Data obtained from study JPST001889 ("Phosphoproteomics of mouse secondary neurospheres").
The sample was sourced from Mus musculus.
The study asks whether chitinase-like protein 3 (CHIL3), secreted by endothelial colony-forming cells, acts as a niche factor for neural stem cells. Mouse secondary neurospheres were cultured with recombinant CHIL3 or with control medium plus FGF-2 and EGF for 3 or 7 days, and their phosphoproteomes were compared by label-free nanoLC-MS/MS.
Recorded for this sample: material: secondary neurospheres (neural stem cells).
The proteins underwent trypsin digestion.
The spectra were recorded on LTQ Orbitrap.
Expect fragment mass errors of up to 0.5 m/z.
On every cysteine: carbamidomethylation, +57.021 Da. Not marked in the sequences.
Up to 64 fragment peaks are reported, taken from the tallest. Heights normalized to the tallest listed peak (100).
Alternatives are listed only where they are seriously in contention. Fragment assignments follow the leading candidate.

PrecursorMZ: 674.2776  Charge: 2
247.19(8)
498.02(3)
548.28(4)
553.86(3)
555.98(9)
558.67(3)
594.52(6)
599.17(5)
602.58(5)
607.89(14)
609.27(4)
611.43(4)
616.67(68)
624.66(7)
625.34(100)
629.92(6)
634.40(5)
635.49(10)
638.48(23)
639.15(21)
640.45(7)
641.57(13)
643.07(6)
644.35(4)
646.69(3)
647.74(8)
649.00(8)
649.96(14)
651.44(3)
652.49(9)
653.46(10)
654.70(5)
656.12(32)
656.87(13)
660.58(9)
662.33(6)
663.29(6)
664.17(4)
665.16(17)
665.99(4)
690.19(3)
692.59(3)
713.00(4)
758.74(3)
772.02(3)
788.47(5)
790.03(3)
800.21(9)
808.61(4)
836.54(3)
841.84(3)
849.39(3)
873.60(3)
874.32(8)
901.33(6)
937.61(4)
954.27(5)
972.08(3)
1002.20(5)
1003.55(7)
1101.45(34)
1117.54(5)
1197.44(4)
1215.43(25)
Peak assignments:
247.19  y2
548.28  b5
625.34  parent-98^2+
635.49  b6
639.15  y5-17
656.12  y5
665.16  parent-18^2+
800.21  y7
874.32  b9-98
901.33  y8
954.27  b9-18
1003.55  b10-98
1101.45  b10
1117.54  b11-98
1197.44  b11-18
1215.43  b11
Plausible peptides:
- TPFTTSGS(ph)LENN, high, 98%
Monoisotopic mass: 1346.5391 Da; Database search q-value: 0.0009; Residues whose order the peaks leave open: T1-T4, S8-E10